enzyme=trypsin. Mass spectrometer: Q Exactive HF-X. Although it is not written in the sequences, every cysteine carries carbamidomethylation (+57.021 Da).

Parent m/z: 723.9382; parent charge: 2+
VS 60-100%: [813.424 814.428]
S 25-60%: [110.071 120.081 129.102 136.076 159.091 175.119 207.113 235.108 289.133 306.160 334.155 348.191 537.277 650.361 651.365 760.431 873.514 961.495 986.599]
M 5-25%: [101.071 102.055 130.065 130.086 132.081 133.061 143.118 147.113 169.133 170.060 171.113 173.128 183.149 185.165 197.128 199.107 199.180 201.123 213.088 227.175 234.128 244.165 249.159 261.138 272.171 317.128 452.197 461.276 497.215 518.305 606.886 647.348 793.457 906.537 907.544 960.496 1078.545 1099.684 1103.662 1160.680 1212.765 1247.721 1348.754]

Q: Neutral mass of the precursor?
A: 1445.862 Da, obtained as 2 × (m/z − 1.00728).

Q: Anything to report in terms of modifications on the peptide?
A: No modifications to list.

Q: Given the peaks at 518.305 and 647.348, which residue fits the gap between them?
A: The distance between the peaks is 129.043, which fits the residue mass of glutamate (E), 129.043.

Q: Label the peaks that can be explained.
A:
102.055	imm(E)
120.081	imm(F)
175.119	y1
207.113	a2
235.108	b2
348.191	b3
461.276	b4
518.305	y4
606.886	y10++
647.348	y5
760.431	y6
873.514	y7
986.599	y8
1099.684	y9
1212.765	y10

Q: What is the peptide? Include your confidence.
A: SFLLLILEKNTR - 99%

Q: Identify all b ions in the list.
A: b2, b3 and b4.